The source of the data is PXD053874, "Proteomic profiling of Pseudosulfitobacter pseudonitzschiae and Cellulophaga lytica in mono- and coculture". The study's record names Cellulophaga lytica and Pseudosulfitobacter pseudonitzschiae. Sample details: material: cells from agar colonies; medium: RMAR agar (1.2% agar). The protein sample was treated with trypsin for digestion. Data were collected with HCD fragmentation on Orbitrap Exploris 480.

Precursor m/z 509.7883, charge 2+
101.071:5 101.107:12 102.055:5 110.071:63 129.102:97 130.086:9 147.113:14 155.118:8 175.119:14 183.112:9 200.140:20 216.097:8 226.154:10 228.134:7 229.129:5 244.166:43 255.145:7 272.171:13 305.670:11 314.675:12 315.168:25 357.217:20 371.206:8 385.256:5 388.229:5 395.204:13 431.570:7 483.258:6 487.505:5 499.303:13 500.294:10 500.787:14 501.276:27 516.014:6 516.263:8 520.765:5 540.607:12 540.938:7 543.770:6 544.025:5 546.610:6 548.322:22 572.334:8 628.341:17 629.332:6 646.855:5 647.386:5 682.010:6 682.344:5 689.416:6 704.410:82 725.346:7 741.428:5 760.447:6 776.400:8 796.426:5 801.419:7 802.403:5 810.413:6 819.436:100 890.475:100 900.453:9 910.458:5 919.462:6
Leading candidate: KAN(deam)GVYIPR (0.99)
Mods: deamidation on N3
Theoretical neutral mass: 1017.5607 Da
Mass error: +1.3 ppm
Bond coverage: 8 of 8
From protein: Glucose-methanol-choline oxidoreductase (Celly_1667, F0RAT5)
Position in protein: 365-373
Organism: Cellulophaga lytica
Neutral mass: 1017.562 Da
Assigned peaks:
101.071 5 none
101.107 12 a1
102.055 5 none
110.071 63 none
129.102 97 none
130.086 9 none
147.113 14 none
155.118 8 none
175.119 14 y1
183.112 9 b2-NH3
200.140 20 b2
216.097 8 none
226.154 10 none
228.134 7 none
229.129 5 none
244.166 43 none
255.145 7 y2-NH3
272.171 13 y2
305.670 11 none
314.675 12 none
315.168 25 b3
357.217 20 none
371.206 8 none
385.256 5 y3
388.229 5 none
395.204 13 none
431.570 7 none
483.258 6 none
487.505 5 none
499.303 13 none
500.294 10 none
500.787 14 precursor-H2O²⁺
501.276 27 precursor-NH3²⁺
516.014 6 none
516.263 8 none
520.765 5 none
540.607 12 none
540.938 7 none
543.770 6 none
544.025 5 none
546.610 6 none
548.322 22 y4
572.334 8 none
628.341 17 none
629.332 6 none
646.855 5 none
647.386 5 y5
682.010 6 none
682.344 5 none
689.416 6 none
704.410 82 y6
725.346 7 none
741.428 5 none
760.447 6 none
776.400 8 none
796.426 5 none
801.419 7 none
802.403 5 y7-NH3
810.413 6 none
819.436 100 y7
890.475 100 y8
900.453 9 none
910.458 5 none
919.462 6 none